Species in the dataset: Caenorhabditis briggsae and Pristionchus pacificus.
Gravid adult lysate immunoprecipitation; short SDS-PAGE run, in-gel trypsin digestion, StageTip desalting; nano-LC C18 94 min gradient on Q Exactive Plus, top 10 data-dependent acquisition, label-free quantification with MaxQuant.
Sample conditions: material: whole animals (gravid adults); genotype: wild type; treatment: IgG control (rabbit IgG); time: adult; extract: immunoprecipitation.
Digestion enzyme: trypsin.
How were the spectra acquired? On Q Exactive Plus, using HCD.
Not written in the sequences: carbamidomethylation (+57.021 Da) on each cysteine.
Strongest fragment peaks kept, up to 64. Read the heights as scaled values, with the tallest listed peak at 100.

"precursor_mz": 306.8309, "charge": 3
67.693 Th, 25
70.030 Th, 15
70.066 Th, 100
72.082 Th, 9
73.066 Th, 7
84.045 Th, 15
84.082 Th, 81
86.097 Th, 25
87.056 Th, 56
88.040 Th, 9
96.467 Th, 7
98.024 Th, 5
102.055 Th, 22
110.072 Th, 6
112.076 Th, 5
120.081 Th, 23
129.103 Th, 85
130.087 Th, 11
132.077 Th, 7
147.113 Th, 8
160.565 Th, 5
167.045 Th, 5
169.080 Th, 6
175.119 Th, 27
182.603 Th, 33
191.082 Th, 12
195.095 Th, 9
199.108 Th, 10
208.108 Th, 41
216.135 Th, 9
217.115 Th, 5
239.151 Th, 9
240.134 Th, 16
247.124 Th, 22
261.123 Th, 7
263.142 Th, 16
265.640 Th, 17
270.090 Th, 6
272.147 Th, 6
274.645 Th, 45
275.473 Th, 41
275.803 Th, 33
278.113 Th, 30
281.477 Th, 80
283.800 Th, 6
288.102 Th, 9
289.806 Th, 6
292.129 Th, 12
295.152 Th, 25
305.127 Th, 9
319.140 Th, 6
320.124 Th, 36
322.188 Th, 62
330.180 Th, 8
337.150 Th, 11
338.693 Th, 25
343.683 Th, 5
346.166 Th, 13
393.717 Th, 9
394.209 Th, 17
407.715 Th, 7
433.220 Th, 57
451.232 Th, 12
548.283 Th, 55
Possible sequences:
- NQKPEFR 98%
Calculated mass: 917.4719 Da; Cleavages seen: 5 of 6; Precursor neutral mass: 917.471 Da; Order taken from the database: N1-Q2
Ion assignments:
67.693 Th, 25 ?
70.030 Th, 15 ?
70.066 Th, 100 Imm-P
72.082 Th, 9 ?
73.066 Th, 7 ?
84.045 Th, 15 Imm-E-H2O
84.082 Th, 81 Imm-K-NH3
86.097 Th, 25 ?
87.056 Th, 56 a1+
88.040 Th, 9 ?
96.467 Th, 7 ?
98.024 Th, 5 ?
102.055 Th, 22 Imm-E
110.072 Th, 6 ?
112.076 Th, 5 ?
120.081 Th, 23 Imm-F
129.103 Th, 85 ?
130.087 Th, 11 ?
132.077 Th, 7 ?
147.113 Th, 8 ?
160.565 Th, 5 ?
167.045 Th, 5 ?
169.080 Th, 6 ?
175.119 Th, 27 y1+
182.603 Th, 33 ?
191.082 Th, 12 ?
195.095 Th, 9 ?
199.108 Th, 10 ?
208.108 Th, 41 ?
216.135 Th, 9 ?
217.115 Th, 5 y3-H2O++
239.151 Th, 9 ?
240.134 Th, 16 ?
247.124 Th, 22 ?
261.123 Th, 7 ?
263.142 Th, 16 ?
265.640 Th, 17 y4-H2O++
270.090 Th, 6 ?
272.147 Th, 6 ?
274.645 Th, 45 y4++
275.473 Th, 41 ?
275.803 Th, 33 ?
278.113 Th, 30 ?
281.477 Th, 80 ?
283.800 Th, 6 ?
288.102 Th, 9 ?
289.806 Th, 6 ?
292.129 Th, 12 ?
295.152 Th, 25 ?
305.127 Th, 9 ?
319.140 Th, 6 ?
320.124 Th, 36 ?
322.188 Th, 62 y2+
330.180 Th, 8 y5-NH3++
337.150 Th, 11 ?
338.693 Th, 25 y5++
343.683 Th, 5 ?
346.166 Th, 13 ?
393.717 Th, 9 y6-H2O++
394.209 Th, 17 y6-NH3++
407.715 Th, 7 ?
433.220 Th, 57 y3-H2O+
451.232 Th, 12 y3+
548.283 Th, 55 y4+